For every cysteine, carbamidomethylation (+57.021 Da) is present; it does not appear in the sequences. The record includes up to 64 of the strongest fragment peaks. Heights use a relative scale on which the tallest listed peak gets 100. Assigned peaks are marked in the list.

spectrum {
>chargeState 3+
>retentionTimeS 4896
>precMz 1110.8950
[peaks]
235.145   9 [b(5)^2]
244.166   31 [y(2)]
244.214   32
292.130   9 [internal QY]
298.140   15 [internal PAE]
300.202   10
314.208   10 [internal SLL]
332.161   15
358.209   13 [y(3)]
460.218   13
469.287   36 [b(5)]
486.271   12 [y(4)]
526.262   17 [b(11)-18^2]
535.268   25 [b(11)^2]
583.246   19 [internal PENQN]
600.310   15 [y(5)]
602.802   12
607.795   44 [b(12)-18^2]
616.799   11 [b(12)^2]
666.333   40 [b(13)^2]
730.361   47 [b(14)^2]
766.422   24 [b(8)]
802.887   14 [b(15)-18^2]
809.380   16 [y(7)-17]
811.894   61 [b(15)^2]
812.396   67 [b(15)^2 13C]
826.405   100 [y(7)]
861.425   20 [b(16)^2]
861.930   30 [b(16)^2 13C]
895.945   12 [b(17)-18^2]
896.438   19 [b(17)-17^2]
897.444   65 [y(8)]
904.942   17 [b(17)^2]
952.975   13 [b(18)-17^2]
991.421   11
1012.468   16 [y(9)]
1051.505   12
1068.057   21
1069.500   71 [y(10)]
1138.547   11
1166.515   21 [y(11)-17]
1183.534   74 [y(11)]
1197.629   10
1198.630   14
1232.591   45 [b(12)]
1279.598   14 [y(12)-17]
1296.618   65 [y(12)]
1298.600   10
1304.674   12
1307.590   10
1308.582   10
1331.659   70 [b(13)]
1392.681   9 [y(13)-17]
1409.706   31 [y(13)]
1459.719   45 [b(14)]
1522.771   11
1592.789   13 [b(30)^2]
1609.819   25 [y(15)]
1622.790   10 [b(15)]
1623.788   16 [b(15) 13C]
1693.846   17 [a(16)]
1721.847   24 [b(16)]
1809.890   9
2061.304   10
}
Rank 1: RVAAAPAESDTYVQYVSLLINGDAPENQNPK 0.98
Precursor error: +3.1 ppm | Share of listed intensity explained: 85% | From protein: MuT/nudix family protein (EHI_097930, C4M491) | Species: Entamoeba histolytica | Precursor neutral mass: 3329.663 Da

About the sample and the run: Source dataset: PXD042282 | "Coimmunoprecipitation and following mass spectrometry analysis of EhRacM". The sample derives from Entamoeba histolytica HM-1:IMSS. Sample details: strain: HM-1:IMSS; material: trophozoites; genotype: HA-EhRacM overexpression; treatment: DSP crosslinking; medium: BIS medium; extract: anti-HA co-immunoprecipitation eluate. Proteins were proteolysed with trypsin. The mass spectrometer used for acquisition was Orbitrap Fusion Lumos.